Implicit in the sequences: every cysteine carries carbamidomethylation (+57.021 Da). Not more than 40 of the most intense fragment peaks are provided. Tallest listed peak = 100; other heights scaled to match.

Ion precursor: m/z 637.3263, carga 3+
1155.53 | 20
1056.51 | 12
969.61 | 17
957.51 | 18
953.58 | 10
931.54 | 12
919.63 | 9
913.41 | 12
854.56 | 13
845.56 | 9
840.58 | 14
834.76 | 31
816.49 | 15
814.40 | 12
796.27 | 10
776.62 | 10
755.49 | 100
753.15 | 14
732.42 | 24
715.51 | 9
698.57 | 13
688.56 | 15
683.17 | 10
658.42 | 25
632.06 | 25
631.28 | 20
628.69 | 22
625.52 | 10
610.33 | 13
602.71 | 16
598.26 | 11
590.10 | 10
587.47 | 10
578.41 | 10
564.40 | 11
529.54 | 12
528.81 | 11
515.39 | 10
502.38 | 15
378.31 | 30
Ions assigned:
y4 502.38
y6 658.42
y7 755.49
y8 854.56
y9 969.61
y12++ 688.56
y13++ 753.15
y14++ 834.76
b8 1056.51
b8++ 528.81
b9 1155.53
b9++ 578.41
a3 or y7++ 378.31
Rank 1: NKYEYDKDVPGVVLDR - very strong, 99%
Molecular formula: C85H132N22O28; Mass error: -0.6 ppm; Explained intensity: 47%; Bond coverage: 8 of 15; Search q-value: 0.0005; Precursor neutral mass: 1908.957 Da; Residues the ladder does not order: N1-K2, Y5-K7, G11-V12, V13-R16

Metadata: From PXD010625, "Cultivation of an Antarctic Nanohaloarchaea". Experimental condition: run type: fraction series; organism: Candidatus Nanohaloarchaeum antarcticus with Halorubrum lacusprofundi (enrichment co-culture); material: cells (whole cell protein extract); extract: SDS-PAGE gel slice, in-gel trypsin digest; fraction: gel slice below 52 kDa. The sample was digested using trypsin. The mass spectrometer used for acquisition was Orbitrap Fusion Lumos. MS2 resolution: low (0.5 m/z tolerance).